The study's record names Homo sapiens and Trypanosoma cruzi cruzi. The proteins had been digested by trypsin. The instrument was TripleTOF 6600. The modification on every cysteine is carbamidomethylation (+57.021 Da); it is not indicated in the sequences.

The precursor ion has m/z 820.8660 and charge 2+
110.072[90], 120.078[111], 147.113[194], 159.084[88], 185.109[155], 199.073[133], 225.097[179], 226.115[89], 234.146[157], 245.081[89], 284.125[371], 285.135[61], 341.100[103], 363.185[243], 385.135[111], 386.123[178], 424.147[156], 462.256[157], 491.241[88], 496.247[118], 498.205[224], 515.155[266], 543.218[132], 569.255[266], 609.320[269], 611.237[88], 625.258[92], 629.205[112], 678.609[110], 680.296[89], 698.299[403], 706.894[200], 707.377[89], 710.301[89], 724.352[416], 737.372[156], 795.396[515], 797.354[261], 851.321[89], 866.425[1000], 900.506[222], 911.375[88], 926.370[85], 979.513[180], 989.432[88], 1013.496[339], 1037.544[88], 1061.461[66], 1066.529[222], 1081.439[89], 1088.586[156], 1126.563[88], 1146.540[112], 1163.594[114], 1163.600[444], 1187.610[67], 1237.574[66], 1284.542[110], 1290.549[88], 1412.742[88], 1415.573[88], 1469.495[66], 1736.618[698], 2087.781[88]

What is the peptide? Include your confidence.
(pyro)-QNCELFEQLGEYK, 99%

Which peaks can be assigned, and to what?
y7 = 866.425, y8 = 1013.496, y5 = 609.320, b4 = 515.155, y1 = 147.113, y6 = 737.372, y4 = 496.247, imm(F) = 120.078, y9 = 1126.563

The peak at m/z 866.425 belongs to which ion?
m/z 866.425 is due to y7, that is, the last 7 residues (EQLGEYK), charge 1+.

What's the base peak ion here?
The identity of the m/z 866.425 peak is y7: the last 7 residues (EQLGEYK), charge 1+.

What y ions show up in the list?
y1, y4, y5, y6, y7, y8 and y9.

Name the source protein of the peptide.
Albumin (ALB, P02768, Homo sapiens), residues 414 to 426.